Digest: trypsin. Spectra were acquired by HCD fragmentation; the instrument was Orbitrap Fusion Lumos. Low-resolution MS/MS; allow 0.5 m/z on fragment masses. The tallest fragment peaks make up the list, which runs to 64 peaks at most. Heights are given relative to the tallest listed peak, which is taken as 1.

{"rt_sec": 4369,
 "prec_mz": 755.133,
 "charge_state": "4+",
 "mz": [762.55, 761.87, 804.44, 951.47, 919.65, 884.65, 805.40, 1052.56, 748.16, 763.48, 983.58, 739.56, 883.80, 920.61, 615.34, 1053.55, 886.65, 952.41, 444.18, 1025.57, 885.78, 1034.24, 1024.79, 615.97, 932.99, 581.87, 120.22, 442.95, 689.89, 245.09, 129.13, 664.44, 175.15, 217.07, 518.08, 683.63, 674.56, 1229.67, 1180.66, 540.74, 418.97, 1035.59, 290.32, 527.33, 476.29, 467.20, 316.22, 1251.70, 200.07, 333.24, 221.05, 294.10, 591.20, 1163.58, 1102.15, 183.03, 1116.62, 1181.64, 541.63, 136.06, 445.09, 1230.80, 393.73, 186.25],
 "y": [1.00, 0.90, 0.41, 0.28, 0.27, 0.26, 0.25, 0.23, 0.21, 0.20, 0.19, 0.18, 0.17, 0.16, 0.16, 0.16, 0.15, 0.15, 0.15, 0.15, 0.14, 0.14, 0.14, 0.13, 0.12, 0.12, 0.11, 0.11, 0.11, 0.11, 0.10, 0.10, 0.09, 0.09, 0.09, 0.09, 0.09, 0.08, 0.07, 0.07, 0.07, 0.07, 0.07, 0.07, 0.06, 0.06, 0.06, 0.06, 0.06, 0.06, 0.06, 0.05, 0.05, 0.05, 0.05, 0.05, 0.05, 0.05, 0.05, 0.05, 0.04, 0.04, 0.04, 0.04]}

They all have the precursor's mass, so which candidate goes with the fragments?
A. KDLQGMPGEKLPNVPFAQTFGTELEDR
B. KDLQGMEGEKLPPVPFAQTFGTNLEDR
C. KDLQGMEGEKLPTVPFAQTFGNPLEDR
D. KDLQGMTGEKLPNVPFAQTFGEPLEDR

KDLQGMEGEKLPPVPFAQTFGTNLEDR, option B. Matched b and y ion counts: 5 for A, 23 for B, 15 for C and 5 for D.

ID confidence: very high, 99%
Ions assigned:
- b(14)++, 761.87
- y(7)+, 804.44
- y(8)+, 951.47
- b(17)++, 919.65
- y(7)+ 13C, 805.40
- y(9)+, 1052.56
- b(18)++, 983.58
- y(13)-H2O++ or y(20)+++, 739.56
- b(11)++, 615.34
- y(9)+ 13C, 1053.55
- y(8)+ 13C, 952.41
- b(19)++, 1034.24
- F immonium, 120.22
- b(19)+++, 689.89
- y(1)+, 175.15
- b(11)+, 1229.67
- y(10)+, 1180.66
- y(9)-NH3+, 1035.59
- y(2)+, 290.32
- y(8)++, 476.29
- y(11)+, 1251.70
- y(10)-NH3+, 1163.58
- b(10)+, 1116.62
- y(10)+ 13C, 1181.64
- b(11)+ 13C, 1230.80